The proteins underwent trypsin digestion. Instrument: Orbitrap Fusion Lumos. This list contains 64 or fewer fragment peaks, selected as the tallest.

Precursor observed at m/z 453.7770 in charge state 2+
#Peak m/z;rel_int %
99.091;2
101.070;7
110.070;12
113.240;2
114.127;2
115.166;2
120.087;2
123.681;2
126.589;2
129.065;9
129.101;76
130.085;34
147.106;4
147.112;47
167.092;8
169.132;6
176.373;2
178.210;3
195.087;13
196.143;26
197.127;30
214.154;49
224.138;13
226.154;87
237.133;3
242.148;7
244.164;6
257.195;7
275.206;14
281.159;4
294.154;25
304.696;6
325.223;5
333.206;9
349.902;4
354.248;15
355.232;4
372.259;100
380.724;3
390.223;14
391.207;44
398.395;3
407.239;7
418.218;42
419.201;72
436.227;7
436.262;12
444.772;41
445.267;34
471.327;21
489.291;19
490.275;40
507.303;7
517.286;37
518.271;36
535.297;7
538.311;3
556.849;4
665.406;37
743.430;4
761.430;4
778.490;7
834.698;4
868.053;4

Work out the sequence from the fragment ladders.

The precursor at m/z 453.7770 with charge 2+ has a neutral mass of 905.539 Da.

y ladder, read from the C-terminal end, beginning with water plus a proton (19.018):
y1 147.112: +128.094 = K
y2 275.206: +128.094 = K
y3 372.259: +97.053 = P
y4 471.327: +99.068 = V
y6 665.406: +194.079 = maybe G + H; order not shown
y7 778.490: +113.084 = L/I
Taking the last y ion from MH+ leaves 128.06 = Q

Starting from a proton (1.007), the b series reads from the N-terminus:
b2 242.148: +241.141 = maybe L/I + Q; order not shown
b4 436.227: +194.079 = maybe G + H; order not shown
b5 535.297: +99.070 = V
Between the last b ion and the whole peptide (MH+ - H2O): 353.24 = a stretch of undetermined residues

Combined: QL<gap 194.079>VPKK. These steps give only the mass of each gap. L stands for leucine or isoleucine, which have the same mass.

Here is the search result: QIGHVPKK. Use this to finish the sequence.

194.079: GH, 194.080 by calculation
Peptide mass: 905.545 Da (calculated).

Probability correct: 99%
Peak assignments:
mz,ion
372.259,y3
226.154,internal PK
129.101,y1-H2O
419.201,b4-NH3
214.154,a2
147.112,y1
391.207,internal GHVP
418.218,b4-H2O
444.772,precursor-H2O^2
517.286,b5-H2O
665.406,y6
518.271,b5-NH3
130.085,y1-NH3
445.267,precursor-NH3^2
197.127,internal VP
294.154,internal GHV
471.327,y4
354.248,y3-H2O
275.206,y2
195.087,internal GH
224.138,b2-H2O
110.070,immonium H
333.206,y6^2
167.092,internal GH-CO
507.303,a5
242.148,b2
101.070,a1
407.239,internal IGHV
436.227,b4
257.195,y2-H2O
778.490,y7
535.297,b5
169.132,internal VP-CO
304.696,y5^2
325.223,internal VPK
355.232,y3-NH3
281.159,b3-H2O
237.133,internal HV
380.724,b7^2